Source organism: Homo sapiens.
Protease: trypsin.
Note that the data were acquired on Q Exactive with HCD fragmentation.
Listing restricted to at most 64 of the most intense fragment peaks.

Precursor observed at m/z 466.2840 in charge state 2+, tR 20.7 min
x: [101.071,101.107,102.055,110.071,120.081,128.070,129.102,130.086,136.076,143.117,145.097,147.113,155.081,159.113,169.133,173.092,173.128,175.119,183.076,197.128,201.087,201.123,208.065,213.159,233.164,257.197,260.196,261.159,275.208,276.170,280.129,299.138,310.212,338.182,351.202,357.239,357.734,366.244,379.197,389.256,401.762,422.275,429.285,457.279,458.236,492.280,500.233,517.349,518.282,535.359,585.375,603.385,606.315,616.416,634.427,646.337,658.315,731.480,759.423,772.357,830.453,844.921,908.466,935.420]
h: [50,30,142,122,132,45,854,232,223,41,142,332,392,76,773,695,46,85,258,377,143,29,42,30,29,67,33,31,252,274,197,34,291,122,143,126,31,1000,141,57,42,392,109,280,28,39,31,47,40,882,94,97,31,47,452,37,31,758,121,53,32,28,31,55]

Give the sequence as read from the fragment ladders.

For precursor m/z 466.2840 and charge 2+: neutral mass 930.553 Da.

y-ion series, C-terminus onward, starting at 19.018 (water plus a proton):
y1 147.113: +128.095 = K
y2 275.208: +128.095 = K
y3 422.275: +147.067 = F
y4 535.359: +113.084 = L/I
y5 634.427: +99.068 = V
y6 731.480: +97.053 = P
Mass difference, last y ion to MH+: 200.08 = a gap consistent with A + E

These singly charged ions give only part of the sequence: <200.08>PVLFKK. Mass does not tell L from I, so L stands for either.

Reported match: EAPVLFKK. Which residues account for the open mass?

- EA: calculated 200.080, observed 200.08
Total: 930.554 Da calculated, 930.553 Da from the precursor.

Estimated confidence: secure, 99%
Ion assignments: y(1) = 147.113, y(2) = 275.208, y(3) = 422.275, y(4) = 535.359, y(5) = 634.427, y(6) = 731.480, y(6)++ = 366.244, y(7)++ = 401.762, b(2) = 201.087, y(1)-H2O = 129.102, y(1)-NH3 = 130.086, y(2)-H2O = 257.197, y(4)-H2O = 517.349, y(6)-NH3++ = 357.734, b(2)-H2O = 183.076, b(3)-H2O = 280.129, b(4)-H2O = 379.197, b(5)-H2O = 492.280, a(1) = 102.055, a(2) = 173.092, precursor-H2O++ = 457.279, internal PV-CO = 169.133, internal PV = 197.128, internal VL = 213.159, internal LF-CO = 233.164, internal LF = 261.159, internal FK = 276.170, internal PVL = 310.212, internal LFK = 389.256, internal PVLFK = 585.375, immonium K = 101.107, immonium F = 120.081